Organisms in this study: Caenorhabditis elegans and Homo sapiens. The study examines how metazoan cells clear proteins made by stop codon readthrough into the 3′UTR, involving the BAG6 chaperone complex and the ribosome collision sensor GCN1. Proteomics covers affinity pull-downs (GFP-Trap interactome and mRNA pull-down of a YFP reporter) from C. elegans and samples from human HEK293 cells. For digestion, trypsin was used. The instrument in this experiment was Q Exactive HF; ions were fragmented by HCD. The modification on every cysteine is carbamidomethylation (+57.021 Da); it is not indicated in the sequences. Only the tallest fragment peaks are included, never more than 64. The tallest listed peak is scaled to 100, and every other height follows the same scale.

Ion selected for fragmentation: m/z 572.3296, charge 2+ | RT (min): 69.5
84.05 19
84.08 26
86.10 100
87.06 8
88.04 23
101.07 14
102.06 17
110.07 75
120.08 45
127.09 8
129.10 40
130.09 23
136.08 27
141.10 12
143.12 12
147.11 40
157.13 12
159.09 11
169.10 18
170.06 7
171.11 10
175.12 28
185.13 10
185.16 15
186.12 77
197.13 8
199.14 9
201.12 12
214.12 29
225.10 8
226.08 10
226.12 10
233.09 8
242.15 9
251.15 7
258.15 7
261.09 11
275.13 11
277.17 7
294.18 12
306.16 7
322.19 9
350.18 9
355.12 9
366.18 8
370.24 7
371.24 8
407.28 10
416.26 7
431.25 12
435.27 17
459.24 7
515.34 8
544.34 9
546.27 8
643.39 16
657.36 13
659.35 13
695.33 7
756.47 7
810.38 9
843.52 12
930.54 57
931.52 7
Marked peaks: 175.12 -> y1+; 416.26 -> y4+; 515.34 -> y5+; 643.39 -> y6+; 756.47 -> y7+; 843.52 -> y8+; 930.54 -> y9+; 214.12 -> b2+; 87.06 -> a1+; 186.12 -> a2+; 242.15 -> internal-AVA; 84.05 -> immonium Q-NH3; 86.10 -> immonium L/I; 101.07 -> immonium Q
Proposed sequence: NVSSIQVAVAR
Estimated confidence: 99%
Molecular formula: C48H86N16O16 | Precursor error: +3.4 ppm | Intensity explained: 35% | Bond coverage: 7 of 10 | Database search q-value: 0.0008 | Source protein: K Homology domain-containing protein (vgln-1, Q17832) | Species: Caenorhabditis elegans | Measured neutral mass: 1142.645 Da | Order not shown by the fragments: N1-V2, A8-A10